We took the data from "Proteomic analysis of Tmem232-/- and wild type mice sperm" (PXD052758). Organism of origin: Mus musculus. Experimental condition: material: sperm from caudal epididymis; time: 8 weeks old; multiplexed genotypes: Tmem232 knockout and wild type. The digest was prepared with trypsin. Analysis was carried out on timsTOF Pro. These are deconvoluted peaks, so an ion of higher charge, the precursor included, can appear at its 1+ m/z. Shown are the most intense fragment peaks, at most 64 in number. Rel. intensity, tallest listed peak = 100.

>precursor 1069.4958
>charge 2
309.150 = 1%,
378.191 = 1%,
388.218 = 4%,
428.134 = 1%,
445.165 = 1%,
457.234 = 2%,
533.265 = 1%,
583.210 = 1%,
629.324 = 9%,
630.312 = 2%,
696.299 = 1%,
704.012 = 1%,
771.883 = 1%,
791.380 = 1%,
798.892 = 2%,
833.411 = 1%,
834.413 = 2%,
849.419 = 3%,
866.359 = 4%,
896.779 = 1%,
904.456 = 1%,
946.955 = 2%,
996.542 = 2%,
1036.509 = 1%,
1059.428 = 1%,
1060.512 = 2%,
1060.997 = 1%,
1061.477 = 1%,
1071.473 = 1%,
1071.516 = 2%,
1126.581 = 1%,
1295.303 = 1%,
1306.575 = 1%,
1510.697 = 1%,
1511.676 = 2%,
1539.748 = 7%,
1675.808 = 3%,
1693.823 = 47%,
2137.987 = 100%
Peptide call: GSDGQPGPP[+15.9949]GPP[+15.9949]GTAGFPGSP[+15.9949]GAK, 0.35; or another sequence or form, 0.65
Observed mass: 2136.977 Da
Fragment ions: {"y4": 388.218, "y7": 629.324, "y9": 833.411, "y10": 904.456, "y17": 1539.748, "y18^2": 798.892, "y19": 1693.823, "b5": 445.165, "b8": 696.299, "b10": 866.359, "y5-H2O": 457.234, "y19-H2O": 1675.808, "b5-NH3": 428.134, "b12-NH3": 1059.428, "prec-NH3^2": 1060.997, "prec": 2137.987}